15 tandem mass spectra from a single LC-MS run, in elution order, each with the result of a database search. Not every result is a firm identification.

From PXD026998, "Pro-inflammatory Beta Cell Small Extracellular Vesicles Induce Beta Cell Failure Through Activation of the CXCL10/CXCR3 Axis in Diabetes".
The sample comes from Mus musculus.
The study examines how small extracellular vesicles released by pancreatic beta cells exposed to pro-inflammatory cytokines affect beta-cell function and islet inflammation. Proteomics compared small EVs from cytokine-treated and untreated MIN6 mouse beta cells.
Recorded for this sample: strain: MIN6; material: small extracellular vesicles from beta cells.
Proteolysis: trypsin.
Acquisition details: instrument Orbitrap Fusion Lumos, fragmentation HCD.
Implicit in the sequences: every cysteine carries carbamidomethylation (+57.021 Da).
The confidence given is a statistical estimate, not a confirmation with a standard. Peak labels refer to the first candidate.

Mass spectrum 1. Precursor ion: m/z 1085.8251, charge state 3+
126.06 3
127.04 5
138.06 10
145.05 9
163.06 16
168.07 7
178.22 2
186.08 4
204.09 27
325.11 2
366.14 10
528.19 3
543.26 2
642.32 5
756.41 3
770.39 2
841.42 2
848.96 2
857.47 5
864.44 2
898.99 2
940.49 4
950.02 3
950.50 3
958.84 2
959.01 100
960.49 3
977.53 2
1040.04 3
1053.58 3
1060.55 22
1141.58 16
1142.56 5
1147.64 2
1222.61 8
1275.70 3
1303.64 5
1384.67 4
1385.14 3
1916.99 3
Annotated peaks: oxonium HexNAc fragment (138.06), oxonium HexNAc-2H2O (168.07), oxonium HexNAc-H2O (186.08), oxonium HexNAc (204.09), oxonium HexHexNAc (366.14), oxonium Hex2HexNAc (528.19), b4 (543.26), b5 (642.32), b6 (770.39), b7 (841.42), Y0++ (857.47), b8 (940.49), Y1++ (959.01), b9 (1053.58), Y2++ (1060.55), Y3++ (1141.58), Y4++ (1222.61), Y5++ (1303.64), Y1 (1916.99)
Top candidate: YLEHVQAVITVN[Glycan:HexNAc2Hex7]ATR with an M+1 precursor
Conf.: probable, 90%
Chemical formula: C134H220N24O68

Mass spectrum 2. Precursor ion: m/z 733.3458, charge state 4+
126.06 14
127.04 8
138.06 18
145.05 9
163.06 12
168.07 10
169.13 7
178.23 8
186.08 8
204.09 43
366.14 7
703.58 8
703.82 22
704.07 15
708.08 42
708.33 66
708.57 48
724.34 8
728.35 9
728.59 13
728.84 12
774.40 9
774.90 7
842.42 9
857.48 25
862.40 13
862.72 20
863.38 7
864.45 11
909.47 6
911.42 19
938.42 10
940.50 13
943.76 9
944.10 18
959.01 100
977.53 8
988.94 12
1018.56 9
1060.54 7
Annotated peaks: none
Top candidate: no peptide assigned

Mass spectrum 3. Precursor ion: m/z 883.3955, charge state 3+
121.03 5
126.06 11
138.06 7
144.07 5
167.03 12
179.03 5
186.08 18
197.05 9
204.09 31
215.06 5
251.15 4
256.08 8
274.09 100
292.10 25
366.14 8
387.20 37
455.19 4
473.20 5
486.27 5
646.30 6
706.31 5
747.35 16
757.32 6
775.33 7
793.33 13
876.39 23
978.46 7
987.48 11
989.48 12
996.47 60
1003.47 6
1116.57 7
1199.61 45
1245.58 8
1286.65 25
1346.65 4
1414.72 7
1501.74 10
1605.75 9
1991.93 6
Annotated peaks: oxonium HexNAc fragment (138.06), oxonium HexNAc fragment (144.07), oxonium HexNAc-H2O (186.08), oxonium HexNAc (204.09), oxonium NeuAc-H2O (274.09), oxonium NeuAc (292.10), oxonium HexHexNAc (366.14), y3 (387.20), b6-H2O (473.20), y4 (486.27), y5 (646.30), b8 (706.31), y6 (747.35), b9-H2O (775.33), b9 (793.33), y7 (876.39), y8 (989.48), Y0++ (996.47), b11 (1003.47), b12 (1116.57), y10 (1199.61), y11 (1286.65), b14 (1346.65), y12 (1414.72), y13 (1501.74), b16 (1605.75), Y0 (1991.93)
Top candidate: SGGSTTSQSPLLETCVPDR + O-linked sugar of composition HexNAc1Hex1NeuAc1 (+656.228 Da) (site open)
Conf.: probable, 90%

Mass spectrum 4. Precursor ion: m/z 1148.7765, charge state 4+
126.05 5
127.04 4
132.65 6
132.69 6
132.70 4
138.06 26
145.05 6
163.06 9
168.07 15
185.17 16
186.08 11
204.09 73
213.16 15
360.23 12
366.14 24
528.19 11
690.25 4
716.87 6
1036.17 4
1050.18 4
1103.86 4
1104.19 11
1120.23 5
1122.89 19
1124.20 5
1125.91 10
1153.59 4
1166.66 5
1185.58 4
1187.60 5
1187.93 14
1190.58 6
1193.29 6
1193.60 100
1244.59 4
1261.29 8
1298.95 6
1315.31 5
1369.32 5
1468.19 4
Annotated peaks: oxonium HexNAc fragment (138.06), oxonium HexNAc-2H2O (168.07), a2 (185.17), oxonium HexNAc-H2O (186.08), oxonium HexNAc (204.09), b2 (213.16), b3 (360.23), oxonium HexHexNAc (366.14), oxonium Hex2HexNAc (528.19), y13++ (716.87), y11 (1166.66), b22++ (1190.58), b11-NH3 (1193.60), y23++ (1244.59), Y2+++ (1261.29), Y3+++ (1315.31), Y4+++ (1369.32)
Top candidate: VIFITANEANHNSN[Glycan:HexNAc2Hex5]TTTDEHGLAQFSITTTK
Conf.: probable, 90%
Chemical formula: C191H303N43O87 | Precursor error: +3.5 ppm

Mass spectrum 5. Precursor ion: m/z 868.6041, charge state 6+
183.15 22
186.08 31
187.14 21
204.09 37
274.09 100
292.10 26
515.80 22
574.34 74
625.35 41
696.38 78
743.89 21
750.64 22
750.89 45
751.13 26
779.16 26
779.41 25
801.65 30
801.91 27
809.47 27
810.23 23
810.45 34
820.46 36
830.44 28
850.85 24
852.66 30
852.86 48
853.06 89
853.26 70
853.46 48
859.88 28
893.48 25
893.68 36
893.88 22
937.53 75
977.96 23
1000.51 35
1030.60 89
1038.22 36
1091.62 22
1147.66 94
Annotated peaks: none
Top candidate: no reliable match

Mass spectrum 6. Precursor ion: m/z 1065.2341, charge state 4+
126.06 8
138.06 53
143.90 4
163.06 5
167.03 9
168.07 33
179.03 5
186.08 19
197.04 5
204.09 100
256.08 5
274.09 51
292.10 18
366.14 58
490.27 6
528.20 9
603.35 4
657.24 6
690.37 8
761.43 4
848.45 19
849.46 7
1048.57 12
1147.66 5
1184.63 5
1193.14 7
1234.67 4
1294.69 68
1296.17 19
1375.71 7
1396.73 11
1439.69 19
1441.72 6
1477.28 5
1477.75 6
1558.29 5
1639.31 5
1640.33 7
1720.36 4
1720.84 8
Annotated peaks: oxonium HexNAc fragment (138.06), oxonium HexNAc-2H2O (168.07), oxonium HexNAc-H2O (186.08), oxonium HexNAc (204.09), oxonium NeuAc-H2O (274.09), oxonium NeuAc (292.10), oxonium HexHexNAc (366.14), y4 (490.27), oxonium Hex2HexNAc (528.20), y5 (603.35), oxonium HexHexNAcNeuAc (657.24), y6 (690.37), y7 (761.43), y8 (848.45), y10 (1048.57), Y0++ (1193.14), Y1++ (1294.69), Y4++ (1558.29), Y5++ (1639.31)
Top candidate: GCLLLSHLN[Glycan:HexNAc3Hex6NeuAc1]ETVTVSASLESVR
Conf.: probable, 90%
Chemical formula: C172H289N33O88S | Precursor error: +4.7 ppm

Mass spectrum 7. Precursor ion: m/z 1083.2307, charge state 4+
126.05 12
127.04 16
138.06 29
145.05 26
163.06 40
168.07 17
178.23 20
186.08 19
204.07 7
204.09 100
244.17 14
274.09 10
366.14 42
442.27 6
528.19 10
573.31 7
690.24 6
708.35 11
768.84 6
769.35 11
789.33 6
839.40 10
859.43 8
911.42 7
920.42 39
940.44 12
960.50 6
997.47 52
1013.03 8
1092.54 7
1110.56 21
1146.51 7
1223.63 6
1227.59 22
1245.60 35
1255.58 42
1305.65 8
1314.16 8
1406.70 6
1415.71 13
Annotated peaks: oxonium HexNAc fragment (138.06), oxonium HexNAc-2H2O (168.07), oxonium HexNAc-H2O (186.08), oxonium HexNAc (204.09), y2 (244.17), oxonium HexHexNAc (366.14), b4 (442.27), oxonium Hex2HexNAc (528.19), b5 (573.31), y6 (708.35), y7 (839.40), b8 (859.43), y8 (940.44), b9 (960.50), y9 (997.47), y10-H2O (1092.54), y10 (1110.56), y11 (1223.63), Y0++ (1314.16), Y1++ (1415.71)
Top candidate: ITNLMTGQTAN[Glycan:HexNAc2Hex8]ATSLLGTMTDTFPK
Conf.: probable, 90%
Chemical formula: C176H293N31O89S2 | Precursor error: +3.3 ppm

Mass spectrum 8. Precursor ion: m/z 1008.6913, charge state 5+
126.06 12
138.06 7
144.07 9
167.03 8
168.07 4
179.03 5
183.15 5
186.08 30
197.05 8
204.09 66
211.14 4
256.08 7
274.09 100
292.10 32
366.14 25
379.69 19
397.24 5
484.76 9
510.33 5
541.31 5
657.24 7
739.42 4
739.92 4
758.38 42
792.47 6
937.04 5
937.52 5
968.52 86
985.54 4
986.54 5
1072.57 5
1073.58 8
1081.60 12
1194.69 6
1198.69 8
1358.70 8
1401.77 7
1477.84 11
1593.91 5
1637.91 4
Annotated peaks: none
Top candidate: no reliable match

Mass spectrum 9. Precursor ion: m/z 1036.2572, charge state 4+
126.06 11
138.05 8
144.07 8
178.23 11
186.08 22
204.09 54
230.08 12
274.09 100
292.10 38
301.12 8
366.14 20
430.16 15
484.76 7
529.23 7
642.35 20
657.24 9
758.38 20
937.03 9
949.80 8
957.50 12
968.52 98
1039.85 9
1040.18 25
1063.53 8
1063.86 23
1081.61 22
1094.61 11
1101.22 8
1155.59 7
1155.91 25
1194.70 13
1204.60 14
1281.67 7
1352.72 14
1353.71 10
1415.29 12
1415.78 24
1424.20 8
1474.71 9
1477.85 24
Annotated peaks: none
Top candidate: no reliable match

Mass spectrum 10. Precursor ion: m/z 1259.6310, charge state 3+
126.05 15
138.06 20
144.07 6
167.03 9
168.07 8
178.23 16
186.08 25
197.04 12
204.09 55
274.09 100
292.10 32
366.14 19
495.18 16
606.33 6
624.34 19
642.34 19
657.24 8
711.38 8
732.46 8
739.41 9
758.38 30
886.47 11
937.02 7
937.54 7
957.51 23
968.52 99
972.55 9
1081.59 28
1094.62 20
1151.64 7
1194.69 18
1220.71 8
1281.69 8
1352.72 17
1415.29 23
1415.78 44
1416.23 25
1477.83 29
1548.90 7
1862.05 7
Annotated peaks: none
Top candidate: none found

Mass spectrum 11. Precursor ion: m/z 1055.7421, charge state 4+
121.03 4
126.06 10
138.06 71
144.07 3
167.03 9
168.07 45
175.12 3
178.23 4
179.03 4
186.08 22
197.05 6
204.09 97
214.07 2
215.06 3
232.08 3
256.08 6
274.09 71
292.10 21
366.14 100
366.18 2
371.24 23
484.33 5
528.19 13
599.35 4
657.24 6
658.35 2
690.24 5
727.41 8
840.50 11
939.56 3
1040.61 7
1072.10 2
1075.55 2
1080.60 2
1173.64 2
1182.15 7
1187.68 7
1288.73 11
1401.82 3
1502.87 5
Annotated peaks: oxonium HexNAc fragment (138.06), oxonium HexNAc fragment (144.07), oxonium HexNAc-2H2O (168.07), y1 (175.12), oxonium HexNAc-H2O (186.08), oxonium HexNAc (204.09), oxonium NeuAc-H2O (274.09), oxonium NeuAc (292.10), oxonium HexHexNAc (366.14), y3 (371.24), y4 (484.33), oxonium Hex2HexNAc (528.19), y5 (599.35), oxonium HexHexNAcNeuAc (657.24), b6 (658.35), y6 (727.41), y7 (840.50), y8 (939.56), y9 (1040.61), Y0++ (1080.60), Y1++ (1182.15), y10 (1187.68), y11 (1288.73), y12 (1401.82), y13 (1502.87)
Top candidate: VTNETLTLTFTVLQDIPVR with an N-glycan of about 2060 Da, composition not settled
Conf.: probable, 90%

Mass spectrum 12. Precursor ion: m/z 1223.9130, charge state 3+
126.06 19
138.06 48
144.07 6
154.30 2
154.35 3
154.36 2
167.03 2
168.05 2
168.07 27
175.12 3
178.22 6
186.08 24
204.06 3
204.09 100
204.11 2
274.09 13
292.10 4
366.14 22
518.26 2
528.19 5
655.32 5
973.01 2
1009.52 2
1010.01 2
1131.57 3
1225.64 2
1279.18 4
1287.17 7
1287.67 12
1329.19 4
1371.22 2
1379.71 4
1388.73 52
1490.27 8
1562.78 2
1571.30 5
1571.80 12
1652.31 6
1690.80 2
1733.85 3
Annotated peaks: oxonium HexNAc fragment (138.06), oxonium HexNAc fragment (144.07), oxonium HexNAc-2H2O (168.07), y1 (175.12), oxonium HexNAc-H2O (186.08), oxonium HexNAc (204.09), oxonium HexHexNAc (366.14), y4 (518.26), oxonium Hex2HexNAc (528.19), y5 (655.32), y17++ (1009.52), Y0++ (1287.17), Y0++ isotope (1287.67), Y4++ (1652.31), y14 (1690.80)
Top candidate: VTQNLTLIEESLTSEFIHDIDR, glycosylated (about 1095 Da of glycan, composition uncertain), taking the precursor as the M+1 isotope peak
Conf.: probable, 90%

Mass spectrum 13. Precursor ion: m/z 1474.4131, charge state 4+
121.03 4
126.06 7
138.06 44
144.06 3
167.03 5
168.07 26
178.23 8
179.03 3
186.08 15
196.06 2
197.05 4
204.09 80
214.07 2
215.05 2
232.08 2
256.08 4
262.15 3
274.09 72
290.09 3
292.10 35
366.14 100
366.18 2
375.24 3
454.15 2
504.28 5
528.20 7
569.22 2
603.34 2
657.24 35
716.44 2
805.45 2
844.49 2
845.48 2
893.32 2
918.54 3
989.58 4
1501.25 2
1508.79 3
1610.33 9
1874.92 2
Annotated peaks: oxonium HexNAc fragment (138.06), oxonium HexNAc fragment (144.06), oxonium HexNAc-2H2O (168.07), oxonium HexNAc-H2O (186.08), oxonium HexNAc (204.09), y2 (262.15), oxonium NeuAc-H2O (274.09), oxonium NeuAc (292.10), oxonium HexHexNAc (366.14), y3 (375.24), y4 (504.28), oxonium Hex2HexNAc (528.20), y5 (603.34), oxonium HexHexNAcNeuAc (657.24), y6 (716.44), b8 (805.45), y7 (844.49), b9 (918.54), b10 (989.58), Y0++ (1508.79), Y1++ (1610.33)
Top candidate: VVHAVEVALATFNAESNGSYLQLVEISR, glycosylated (about 2878 Da of glycan, composition uncertain)
Conf.: probable, 90%

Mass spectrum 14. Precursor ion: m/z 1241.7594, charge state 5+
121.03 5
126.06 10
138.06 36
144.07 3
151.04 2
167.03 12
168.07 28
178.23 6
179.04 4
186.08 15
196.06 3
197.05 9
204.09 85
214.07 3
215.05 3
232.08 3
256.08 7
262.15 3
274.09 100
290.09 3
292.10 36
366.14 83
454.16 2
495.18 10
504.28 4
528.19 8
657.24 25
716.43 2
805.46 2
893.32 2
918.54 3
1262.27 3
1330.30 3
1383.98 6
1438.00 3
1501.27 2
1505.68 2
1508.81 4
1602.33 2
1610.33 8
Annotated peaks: none
Top candidate: unassigned

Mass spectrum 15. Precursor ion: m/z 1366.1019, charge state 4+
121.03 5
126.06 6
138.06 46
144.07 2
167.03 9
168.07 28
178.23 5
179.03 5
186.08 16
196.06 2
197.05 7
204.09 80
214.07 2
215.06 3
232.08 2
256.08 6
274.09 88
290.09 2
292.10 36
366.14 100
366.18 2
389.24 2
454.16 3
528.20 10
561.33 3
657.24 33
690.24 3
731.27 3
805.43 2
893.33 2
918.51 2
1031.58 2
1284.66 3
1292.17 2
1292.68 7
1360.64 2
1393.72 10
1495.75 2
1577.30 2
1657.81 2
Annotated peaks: oxonium HexNAc fragment (138.06), oxonium HexNAc fragment (144.07), oxonium HexNAc-2H2O (168.07), oxonium HexNAc-H2O (186.08), oxonium HexNAc (204.09), oxonium NeuAc-H2O (274.09), oxonium NeuAc (292.10), oxonium HexHexNAc (366.14), y3 (389.24), oxonium Hex2HexNAc (528.20), y5 (561.33), oxonium HexHexNAcNeuAc (657.24), b7 (805.43), b8 (918.51), y9 (1031.58), Y0++ (1292.17), b11-NH3 (1292.68), Y1++ (1393.72)
Top candidate: FAPNIYVLDYLNETQQLTAELK carrying about 2878 Da of N-glycan of unsettled composition
Conf.: probable, 90%